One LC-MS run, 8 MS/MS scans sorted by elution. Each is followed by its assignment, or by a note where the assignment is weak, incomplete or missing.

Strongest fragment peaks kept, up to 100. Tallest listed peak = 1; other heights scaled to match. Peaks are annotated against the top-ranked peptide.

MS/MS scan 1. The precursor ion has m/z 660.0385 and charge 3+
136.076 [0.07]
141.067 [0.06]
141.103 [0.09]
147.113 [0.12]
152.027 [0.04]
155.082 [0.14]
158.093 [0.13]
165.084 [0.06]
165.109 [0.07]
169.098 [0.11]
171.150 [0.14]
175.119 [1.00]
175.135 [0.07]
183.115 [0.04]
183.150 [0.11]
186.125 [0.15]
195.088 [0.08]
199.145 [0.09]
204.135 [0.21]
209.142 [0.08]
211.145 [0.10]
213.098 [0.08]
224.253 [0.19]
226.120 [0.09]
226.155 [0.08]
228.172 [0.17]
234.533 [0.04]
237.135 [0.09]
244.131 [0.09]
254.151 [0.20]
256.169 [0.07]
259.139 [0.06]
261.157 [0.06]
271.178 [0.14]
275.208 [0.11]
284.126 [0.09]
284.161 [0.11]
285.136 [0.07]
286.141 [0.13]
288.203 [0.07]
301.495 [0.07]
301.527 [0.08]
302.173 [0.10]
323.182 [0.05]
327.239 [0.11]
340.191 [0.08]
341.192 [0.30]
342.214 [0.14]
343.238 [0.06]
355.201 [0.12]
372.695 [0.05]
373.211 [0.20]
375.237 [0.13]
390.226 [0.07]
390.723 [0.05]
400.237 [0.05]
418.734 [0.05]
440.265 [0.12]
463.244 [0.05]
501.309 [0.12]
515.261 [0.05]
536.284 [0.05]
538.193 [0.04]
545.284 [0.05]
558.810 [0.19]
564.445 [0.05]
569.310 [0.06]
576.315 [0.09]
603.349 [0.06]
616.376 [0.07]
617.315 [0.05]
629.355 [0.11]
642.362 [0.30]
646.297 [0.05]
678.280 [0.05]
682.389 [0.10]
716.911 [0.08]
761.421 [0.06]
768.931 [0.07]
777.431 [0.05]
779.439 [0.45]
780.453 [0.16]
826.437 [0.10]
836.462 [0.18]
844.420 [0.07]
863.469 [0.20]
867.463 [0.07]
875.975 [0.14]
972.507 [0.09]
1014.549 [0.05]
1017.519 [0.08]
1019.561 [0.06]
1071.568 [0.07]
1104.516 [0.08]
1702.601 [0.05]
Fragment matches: y(1) 147.113, y(2) 204.135, y(3) 341.192, y(4) 440.265, y(5) 569.310, y(6) 682.389, y(7) 779.439, y(7)^2+ 390.226, y(13)^2+ 768.931, y(14)^2+ 826.437, y(15)^2+ 875.975, b(2) 228.172, b(3) 327.239, b(9) 1071.568, b(9)^2+ 536.284, y(2)-18 186.125, y(3)-18 323.182, y(7)-18 761.421, y(15)-17^2+ 867.463, b(2)-17 211.145, int. PLEVH 576.315
Possible peptides:
- VKVDK[+57.0215]SELDKPLEVHGK (0.35)
- VKVDKSELDK[+57.0215]PLEVHGK (0.15)
- VKVDKSELD[+57.0215]KPLEVHGK (0.10)
- VKVDKSE[+57.0215]LDKPLEVHGK (0.10)

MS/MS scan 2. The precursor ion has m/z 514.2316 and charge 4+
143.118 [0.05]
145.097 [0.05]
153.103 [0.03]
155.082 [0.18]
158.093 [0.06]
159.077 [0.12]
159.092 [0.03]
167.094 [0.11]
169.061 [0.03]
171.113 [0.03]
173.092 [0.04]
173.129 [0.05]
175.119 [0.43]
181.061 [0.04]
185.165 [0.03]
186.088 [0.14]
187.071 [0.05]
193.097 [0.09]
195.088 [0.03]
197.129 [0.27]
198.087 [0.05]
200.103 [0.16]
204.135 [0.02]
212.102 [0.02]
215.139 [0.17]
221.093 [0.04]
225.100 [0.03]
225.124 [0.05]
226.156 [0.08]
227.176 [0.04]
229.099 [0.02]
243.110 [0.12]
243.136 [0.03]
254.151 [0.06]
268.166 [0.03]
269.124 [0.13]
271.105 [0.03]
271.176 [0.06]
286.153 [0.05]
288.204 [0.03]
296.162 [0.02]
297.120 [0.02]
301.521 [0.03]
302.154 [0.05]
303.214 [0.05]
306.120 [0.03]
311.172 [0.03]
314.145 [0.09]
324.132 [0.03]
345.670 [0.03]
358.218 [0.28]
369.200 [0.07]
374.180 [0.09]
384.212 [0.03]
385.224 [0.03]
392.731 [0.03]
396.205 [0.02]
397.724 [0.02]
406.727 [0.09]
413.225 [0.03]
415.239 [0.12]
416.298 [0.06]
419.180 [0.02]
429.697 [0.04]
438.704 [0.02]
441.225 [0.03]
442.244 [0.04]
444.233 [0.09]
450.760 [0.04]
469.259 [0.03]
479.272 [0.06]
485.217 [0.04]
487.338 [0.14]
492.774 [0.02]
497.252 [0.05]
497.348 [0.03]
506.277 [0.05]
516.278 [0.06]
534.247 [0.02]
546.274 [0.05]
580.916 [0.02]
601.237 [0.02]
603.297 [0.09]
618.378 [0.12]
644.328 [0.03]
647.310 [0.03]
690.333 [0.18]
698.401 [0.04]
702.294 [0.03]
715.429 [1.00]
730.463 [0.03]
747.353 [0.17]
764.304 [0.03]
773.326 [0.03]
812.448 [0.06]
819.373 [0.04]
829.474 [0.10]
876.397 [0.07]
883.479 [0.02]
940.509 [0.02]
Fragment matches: y(1) 175.119, y(2) 369.200, y(3) 516.278, y(4) 603.297, y(4)^2+ 302.154, y(5) 690.333, y(5)^2+ 345.670, y(6) 747.353, y(6)^2+ 374.180, y(7) 876.397, y(7)^2+ 438.704, y(12)^3+ 485.217, y(15)^3+ 580.916, b(2) 243.136, y(1)-17 158.093, y(7)-18^2+ 429.697, b(2)-18 225.124, b(3)-18 296.162, a(2) 215.139, int. GEH-18 306.120, int. GEH 324.132
Possible peptides:
- ELATGEHGYGYEGSSFH[+57.0215]R (0.90)

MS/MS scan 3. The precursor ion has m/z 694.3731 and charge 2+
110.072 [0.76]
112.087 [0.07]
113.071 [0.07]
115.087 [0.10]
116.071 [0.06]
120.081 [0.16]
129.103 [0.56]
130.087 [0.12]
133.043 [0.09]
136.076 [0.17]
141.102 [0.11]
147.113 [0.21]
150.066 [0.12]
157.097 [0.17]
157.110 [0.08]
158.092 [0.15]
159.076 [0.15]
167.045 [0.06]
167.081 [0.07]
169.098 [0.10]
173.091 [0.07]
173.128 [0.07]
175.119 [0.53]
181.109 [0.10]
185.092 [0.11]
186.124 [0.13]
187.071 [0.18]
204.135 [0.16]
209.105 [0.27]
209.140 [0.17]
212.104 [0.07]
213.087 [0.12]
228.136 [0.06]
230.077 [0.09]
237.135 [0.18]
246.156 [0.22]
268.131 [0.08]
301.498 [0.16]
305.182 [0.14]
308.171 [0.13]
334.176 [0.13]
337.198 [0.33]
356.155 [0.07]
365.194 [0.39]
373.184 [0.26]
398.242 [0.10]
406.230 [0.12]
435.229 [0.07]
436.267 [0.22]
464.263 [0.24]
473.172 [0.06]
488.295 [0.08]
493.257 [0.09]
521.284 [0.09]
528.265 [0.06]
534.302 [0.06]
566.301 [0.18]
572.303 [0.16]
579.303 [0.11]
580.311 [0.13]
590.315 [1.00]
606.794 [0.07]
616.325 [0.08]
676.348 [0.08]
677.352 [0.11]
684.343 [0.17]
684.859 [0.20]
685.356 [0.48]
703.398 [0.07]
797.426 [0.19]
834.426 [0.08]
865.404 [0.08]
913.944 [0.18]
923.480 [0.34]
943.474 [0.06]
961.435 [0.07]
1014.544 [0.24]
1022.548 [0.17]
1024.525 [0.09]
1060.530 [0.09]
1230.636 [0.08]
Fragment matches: y(1) 147.113, y(2) 204.135, y(3) 305.182, y(4) 406.230, y(5) 493.257, y(6) 590.315, y(7) 703.398, y(9) 923.480, y(10) 1022.548, y(11)^2+ 580.311, y(12) 1230.636, b(2) 157.097, b(3) 228.136, b(4) 365.194, b(5) 464.263, b(6) 521.284, b(7) 684.343, b(8) 797.426, y(1)-17 130.087, y(2)-18 186.124, y(6)-18 572.303, a(2) 129.103, a(4) 337.198, a(5) 436.267, parent-18^2+ 684.859, parent-17^2+ 685.356, int. TG 159.076, int. PS-18 167.081, int. AH-28 181.109, int. PS 185.092, int. AH 209.105, int. HV-28 209.140, int. HV 237.135, int. VAH 308.171, int. GYI 334.176, immonium H 110.072, immonium Y 136.076
Possible peptides:
- GVAHVGYIPSTTGK with an M+1 precursor (0.99)

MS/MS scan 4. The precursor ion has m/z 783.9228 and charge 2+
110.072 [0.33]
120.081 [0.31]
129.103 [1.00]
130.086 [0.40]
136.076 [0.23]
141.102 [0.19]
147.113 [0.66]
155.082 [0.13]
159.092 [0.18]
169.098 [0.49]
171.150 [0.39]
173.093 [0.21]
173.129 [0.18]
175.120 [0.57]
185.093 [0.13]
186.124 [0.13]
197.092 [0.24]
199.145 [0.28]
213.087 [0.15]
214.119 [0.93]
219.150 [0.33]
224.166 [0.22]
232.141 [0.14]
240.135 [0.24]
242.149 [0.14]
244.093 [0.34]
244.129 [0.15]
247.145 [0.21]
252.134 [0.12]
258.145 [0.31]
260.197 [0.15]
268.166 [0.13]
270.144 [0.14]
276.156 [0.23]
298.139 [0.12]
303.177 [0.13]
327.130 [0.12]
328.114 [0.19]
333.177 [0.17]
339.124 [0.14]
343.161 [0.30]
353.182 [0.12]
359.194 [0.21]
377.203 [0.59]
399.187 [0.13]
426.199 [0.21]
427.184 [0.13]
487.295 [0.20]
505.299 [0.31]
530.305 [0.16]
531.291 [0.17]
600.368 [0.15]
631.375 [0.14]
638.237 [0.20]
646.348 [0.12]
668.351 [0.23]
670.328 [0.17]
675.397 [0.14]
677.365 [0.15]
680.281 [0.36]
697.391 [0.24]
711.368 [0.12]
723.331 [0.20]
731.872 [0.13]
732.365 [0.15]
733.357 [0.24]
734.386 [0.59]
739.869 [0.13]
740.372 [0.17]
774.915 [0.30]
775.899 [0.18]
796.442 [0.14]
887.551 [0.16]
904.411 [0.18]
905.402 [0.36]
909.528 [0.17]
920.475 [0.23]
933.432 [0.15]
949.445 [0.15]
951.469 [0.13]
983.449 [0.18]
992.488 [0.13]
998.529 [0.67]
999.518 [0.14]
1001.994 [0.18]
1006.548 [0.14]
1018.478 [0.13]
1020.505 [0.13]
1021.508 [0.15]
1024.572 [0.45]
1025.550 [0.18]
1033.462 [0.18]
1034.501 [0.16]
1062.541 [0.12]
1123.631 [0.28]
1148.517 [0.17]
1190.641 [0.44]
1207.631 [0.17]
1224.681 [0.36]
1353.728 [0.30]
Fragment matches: y(1) 147.113, y(2) 276.156, y(3) 377.203, y(4) 505.299, y(6) 675.397, y(8) 887.551, y(9) 1024.572, y(10) 1123.631, y(11) 1224.681, y(12) 1353.728, y(12)^2+ 677.365, y(13)^2+ 734.386, b(2) 214.119, b(3) 343.161, b(6) 680.281, b(10) 1062.541, b(11) 1190.641, b(12)^2+ 646.348, y(1)-18 129.103, y(1)-17 130.086, y(2)-18 258.145, y(3)-18 359.194, y(5)-18 600.368, y(9)-18 1006.548, b(2)-17 197.092, b(4)-18 426.199, b(4)-17 427.184, a(2) 186.124, parent-18^2+ 774.915
Possible peptides:
- VNETVDIVGIKTEK plus a sodium ion in place of a proton (+21.982 Da), site not determined (0.90)

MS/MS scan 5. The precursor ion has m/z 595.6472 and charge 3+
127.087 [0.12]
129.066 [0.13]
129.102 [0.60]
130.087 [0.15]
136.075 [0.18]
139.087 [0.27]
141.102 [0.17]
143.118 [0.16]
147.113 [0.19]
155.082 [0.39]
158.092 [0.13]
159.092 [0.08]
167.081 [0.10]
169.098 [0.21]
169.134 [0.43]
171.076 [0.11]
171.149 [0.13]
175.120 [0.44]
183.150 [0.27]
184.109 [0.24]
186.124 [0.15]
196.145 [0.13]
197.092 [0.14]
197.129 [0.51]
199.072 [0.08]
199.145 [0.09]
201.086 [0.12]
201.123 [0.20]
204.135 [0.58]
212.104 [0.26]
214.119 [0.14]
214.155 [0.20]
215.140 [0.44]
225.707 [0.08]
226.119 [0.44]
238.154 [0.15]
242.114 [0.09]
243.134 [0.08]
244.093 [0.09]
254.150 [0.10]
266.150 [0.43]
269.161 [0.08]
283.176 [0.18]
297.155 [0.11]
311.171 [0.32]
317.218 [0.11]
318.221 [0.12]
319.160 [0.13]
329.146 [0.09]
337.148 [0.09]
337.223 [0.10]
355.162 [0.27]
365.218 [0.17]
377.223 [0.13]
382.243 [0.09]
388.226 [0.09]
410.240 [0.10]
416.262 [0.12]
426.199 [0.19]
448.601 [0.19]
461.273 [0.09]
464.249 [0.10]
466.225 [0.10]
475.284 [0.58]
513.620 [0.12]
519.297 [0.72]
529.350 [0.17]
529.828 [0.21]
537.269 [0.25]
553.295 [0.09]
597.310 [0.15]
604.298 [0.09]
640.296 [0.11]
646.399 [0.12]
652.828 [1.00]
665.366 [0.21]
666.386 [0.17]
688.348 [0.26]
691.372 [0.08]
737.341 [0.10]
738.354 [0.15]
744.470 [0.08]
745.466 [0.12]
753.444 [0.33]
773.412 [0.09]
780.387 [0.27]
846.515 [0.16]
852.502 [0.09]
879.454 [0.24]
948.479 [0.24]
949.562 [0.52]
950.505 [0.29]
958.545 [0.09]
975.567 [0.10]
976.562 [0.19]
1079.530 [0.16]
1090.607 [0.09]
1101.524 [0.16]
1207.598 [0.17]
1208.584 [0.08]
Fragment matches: y(1) 147.113, y(2) 204.135, y(3) 319.160, y(4) 466.225, y(5) 537.269, y(6) 665.366, y(7) 780.387, y(8) 879.454, y(9) 950.505, y(10) 1079.530, y(12) 1207.598, y(12)^2+ 604.298, y(13)^2+ 652.828, y(14)^2+ 688.348, b(2) 212.104, b(3) 311.171, b(4) 410.240, y(1)-18 129.102, y(1)-17 130.087, y(2)-18 186.124, a(2) 184.109, a(3) 283.176, a(4) 382.243, int. APG 226.119, int. APGA 297.155, int. GAEA 329.146, int. PGAE 355.162, int. PGAEA 426.199
Possible peptides:
- [+57.0215]-GPVVAPGAEAVDKAFDGK (0.55)

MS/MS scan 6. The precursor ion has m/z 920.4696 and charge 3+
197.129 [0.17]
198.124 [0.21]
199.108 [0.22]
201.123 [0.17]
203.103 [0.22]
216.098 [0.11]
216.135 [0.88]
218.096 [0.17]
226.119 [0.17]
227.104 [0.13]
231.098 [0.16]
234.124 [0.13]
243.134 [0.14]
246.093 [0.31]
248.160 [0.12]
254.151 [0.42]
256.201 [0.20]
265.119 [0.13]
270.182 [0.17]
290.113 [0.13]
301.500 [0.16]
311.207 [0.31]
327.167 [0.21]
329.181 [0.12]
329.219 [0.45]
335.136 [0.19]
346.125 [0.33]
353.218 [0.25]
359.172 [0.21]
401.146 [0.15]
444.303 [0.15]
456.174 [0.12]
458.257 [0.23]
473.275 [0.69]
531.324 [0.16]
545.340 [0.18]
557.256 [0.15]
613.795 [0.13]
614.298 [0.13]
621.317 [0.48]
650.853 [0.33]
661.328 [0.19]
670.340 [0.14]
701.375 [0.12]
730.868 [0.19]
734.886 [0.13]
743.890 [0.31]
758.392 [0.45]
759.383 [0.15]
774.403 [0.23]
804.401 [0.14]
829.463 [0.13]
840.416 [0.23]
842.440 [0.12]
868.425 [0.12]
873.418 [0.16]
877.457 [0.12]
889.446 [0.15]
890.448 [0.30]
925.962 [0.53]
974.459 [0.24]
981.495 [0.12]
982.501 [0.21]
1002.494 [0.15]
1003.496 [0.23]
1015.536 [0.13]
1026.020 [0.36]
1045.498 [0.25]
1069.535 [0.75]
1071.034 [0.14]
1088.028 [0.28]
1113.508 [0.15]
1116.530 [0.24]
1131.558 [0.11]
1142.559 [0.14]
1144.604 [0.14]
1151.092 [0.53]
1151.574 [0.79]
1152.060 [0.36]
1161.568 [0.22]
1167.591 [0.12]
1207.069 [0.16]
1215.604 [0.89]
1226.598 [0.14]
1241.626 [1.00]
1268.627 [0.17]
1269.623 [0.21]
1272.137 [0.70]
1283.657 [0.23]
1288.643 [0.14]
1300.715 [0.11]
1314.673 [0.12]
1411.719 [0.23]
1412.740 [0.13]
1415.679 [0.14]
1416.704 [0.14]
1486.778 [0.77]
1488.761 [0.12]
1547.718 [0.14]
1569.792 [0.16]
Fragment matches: y(3) 444.303, y(11) 1300.715, y(11)^2+ 650.853, y(12)^2+ 730.868, y(13)^2+ 804.401, y(15)^2+ 890.448, y(16)^2+ 925.962, y(17)^2+ 982.501, y(18)^2+ 1026.020, y(19)^2+ 1069.535, y(20)^2+ 1151.092, y(21)^2+ 1215.604, y(22)^2+ 1272.137, b(2) 216.135, b(3) 329.219, b(4) 458.257, b(5) 621.317, b(11) 1151.574, y(11)-17 1283.657, y(20)-17^2+ 1142.559, y(21)-17^2+ 1207.069, b(2)-18 198.124, b(2)-17 199.108, b(3)-18 311.207
Possible peptides:
- SKIEYSSLATAFC[+57.0215]PPEFTVGELRR with an M+1 precursor (0.99)

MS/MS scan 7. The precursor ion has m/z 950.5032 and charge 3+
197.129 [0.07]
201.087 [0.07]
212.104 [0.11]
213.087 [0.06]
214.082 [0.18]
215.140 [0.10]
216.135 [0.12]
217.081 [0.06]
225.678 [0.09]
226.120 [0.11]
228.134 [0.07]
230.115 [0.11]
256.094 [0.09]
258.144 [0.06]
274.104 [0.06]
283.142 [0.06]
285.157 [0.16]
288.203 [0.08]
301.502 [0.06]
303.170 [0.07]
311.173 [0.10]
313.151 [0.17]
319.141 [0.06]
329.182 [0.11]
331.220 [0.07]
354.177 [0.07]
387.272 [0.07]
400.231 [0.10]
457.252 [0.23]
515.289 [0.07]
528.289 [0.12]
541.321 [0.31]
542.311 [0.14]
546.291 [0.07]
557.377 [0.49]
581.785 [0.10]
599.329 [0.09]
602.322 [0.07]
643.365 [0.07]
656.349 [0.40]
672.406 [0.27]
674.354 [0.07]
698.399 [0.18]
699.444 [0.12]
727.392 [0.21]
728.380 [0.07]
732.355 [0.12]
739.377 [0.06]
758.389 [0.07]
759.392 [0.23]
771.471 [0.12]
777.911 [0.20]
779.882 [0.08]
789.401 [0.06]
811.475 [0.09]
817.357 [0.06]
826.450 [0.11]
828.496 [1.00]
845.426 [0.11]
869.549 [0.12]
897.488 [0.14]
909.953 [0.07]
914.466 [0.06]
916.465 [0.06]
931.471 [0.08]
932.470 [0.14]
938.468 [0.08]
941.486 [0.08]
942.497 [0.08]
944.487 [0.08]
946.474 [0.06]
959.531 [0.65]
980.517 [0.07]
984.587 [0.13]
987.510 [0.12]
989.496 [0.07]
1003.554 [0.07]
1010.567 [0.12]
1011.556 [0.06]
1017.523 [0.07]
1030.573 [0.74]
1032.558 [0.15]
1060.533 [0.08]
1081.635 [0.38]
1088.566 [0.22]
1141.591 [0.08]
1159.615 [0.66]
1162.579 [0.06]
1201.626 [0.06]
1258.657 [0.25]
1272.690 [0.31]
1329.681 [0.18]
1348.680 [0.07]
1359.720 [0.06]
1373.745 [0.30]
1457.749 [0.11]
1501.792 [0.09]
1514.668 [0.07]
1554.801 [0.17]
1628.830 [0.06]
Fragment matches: y(2) 288.203, y(3) 387.272, y(5) 557.377, y(6) 672.406, y(7) 771.471, y(8) 828.496, y(9) 959.531, y(10) 1030.573, y(11) 1159.615, y(12) 1272.690, y(13) 1373.745, y(14) 1501.792, b(6) 546.291, b(8) 732.355, b(10) 932.470, b(17)^2+ 845.426, b(18)^2+ 909.953, y(8)-17 811.475, y(9)-17 942.497, y(11)-18 1141.591, y(15)-18^2+ 777.911, b(3)-18 214.082, b(4)-18 313.151, b(10)-18 914.466, b(14)-18 1329.681, b(15)-18 1457.749, b(16)-18^2+ 779.882, parent-17^3+ 944.487, int. TL-18 197.129, int. EA 201.087, int. QT-18 212.104, int. TL 215.140, int. SK 216.135, int. ES 217.081, int. QT 230.115, int. GES-18 256.094, int. GES 274.104
Possible peptides:
- GSSVSKGESLKDTAQTLEAMGVDAVVIR with an M+1 precursor (0.99)

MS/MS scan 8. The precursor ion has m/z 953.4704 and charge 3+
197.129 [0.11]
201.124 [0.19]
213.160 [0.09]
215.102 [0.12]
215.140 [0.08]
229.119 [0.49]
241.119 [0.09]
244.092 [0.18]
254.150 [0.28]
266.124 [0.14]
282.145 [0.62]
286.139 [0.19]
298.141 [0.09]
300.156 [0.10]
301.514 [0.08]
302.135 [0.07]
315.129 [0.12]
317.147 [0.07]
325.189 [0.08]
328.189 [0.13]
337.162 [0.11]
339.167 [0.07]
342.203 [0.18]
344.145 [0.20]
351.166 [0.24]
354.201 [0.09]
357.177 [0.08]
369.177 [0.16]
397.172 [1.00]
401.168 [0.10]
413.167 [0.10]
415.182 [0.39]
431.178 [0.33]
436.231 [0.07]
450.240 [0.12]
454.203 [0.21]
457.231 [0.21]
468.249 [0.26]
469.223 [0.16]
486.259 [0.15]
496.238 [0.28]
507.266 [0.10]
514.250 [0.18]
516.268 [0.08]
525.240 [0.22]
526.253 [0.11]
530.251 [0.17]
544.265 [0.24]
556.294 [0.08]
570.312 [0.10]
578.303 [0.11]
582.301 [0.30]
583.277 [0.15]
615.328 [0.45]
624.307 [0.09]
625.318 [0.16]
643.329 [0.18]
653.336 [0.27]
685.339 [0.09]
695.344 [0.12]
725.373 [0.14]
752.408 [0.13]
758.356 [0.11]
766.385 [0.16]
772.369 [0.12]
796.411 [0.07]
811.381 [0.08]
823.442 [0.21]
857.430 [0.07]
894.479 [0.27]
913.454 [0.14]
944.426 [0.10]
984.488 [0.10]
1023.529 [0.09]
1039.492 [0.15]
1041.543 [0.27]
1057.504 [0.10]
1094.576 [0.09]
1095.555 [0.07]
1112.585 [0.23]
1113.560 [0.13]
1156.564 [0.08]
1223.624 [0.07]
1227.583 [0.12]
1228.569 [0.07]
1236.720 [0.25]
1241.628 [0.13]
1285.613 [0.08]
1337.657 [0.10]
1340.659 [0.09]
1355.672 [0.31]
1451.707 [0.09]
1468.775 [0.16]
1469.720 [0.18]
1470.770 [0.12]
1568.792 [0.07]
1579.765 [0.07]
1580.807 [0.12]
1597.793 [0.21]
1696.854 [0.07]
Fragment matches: y(6) 758.356, y(7) 857.430, b(3) 300.156, b(4) 415.182, b(5) 514.250, b(9) 944.426, b(10) 1057.504, b(11) 1156.564, b(12) 1285.613, b(3)-18 282.145, b(4)-18 397.172, b(5)-18 496.238, b(6)-18 583.277, b(8)-18 811.381, b(10)-18 1039.492, a(5) 486.259, int. GLD 286.139, int. DVS 302.135, int. NEA 315.129, int. LDV 328.189, int. EIN-18 339.167, int. LDL 342.203, int. DLD 344.145, int. EIN 357.177, int. SDLD 431.178, int. AVAH[+57.0215] 436.231, int. DLDL 457.231
Possible peptides:
- EGLDVSDLDLVEINEAFAAVAH[+57.0215]QSMK (0.25)
- EGLDVSDLDLVEINEAFAAVAHQSM[+57.0215]K (0.10)

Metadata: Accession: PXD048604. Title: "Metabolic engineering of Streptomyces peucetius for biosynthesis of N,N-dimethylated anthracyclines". The biological material was derived from Streptomyces peucetius subsp. caesius. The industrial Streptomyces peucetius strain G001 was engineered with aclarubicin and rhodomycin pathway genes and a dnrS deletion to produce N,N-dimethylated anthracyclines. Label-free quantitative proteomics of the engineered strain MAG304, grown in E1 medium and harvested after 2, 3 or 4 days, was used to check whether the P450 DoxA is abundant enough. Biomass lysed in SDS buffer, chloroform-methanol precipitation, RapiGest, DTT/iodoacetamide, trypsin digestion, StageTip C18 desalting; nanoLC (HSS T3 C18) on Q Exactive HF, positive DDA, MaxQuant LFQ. Protease used: trypsin. The spectra come from Q Exactive HF, and fragmentation was by HCD.